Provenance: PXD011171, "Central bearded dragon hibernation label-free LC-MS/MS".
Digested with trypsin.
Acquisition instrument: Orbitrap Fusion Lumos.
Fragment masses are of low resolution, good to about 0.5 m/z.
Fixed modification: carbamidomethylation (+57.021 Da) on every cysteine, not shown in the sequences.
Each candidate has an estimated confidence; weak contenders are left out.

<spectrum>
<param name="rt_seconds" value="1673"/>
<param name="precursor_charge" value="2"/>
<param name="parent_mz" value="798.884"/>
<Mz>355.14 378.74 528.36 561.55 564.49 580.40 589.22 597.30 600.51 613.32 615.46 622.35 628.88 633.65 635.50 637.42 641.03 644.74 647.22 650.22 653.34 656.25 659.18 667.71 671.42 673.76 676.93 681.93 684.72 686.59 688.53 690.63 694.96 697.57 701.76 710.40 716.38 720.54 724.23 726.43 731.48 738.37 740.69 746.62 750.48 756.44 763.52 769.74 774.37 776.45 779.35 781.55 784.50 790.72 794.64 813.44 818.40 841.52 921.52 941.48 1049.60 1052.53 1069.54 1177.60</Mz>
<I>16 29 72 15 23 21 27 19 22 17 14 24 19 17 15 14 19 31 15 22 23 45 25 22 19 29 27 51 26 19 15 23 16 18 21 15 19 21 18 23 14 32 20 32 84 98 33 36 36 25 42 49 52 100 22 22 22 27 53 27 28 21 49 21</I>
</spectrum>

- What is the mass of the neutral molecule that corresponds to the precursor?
  Computed: 1595.753 Da. Method: (m/z − 1.00728) × 2.

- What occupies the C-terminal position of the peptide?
  Arginine, written R.

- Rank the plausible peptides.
  AYGQQQHQQPQQR
Assignment confidence: near certain
Also possible: n/a

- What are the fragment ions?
  528.36 y4, 656.25 y5, 784.50 y6, 921.52 y7, 1049.60 y8, 1177.60 y9, 653.34 y10^2+, 681.93 y11^2+, 763.52 y12^2+, 813.44 b7, 941.48 b8, 1069.54 b9, 1052.53 b9-17

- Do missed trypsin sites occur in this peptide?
  No.

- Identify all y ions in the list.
  y4, y5, y6, y7, y8, y9, y10, y11 and y12.

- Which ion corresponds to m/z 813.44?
  m/z 813.44 is identified as b7, representing the first 7 residues (AYGQQQH), charge 1+.

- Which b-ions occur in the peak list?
  b7, b8 and b9.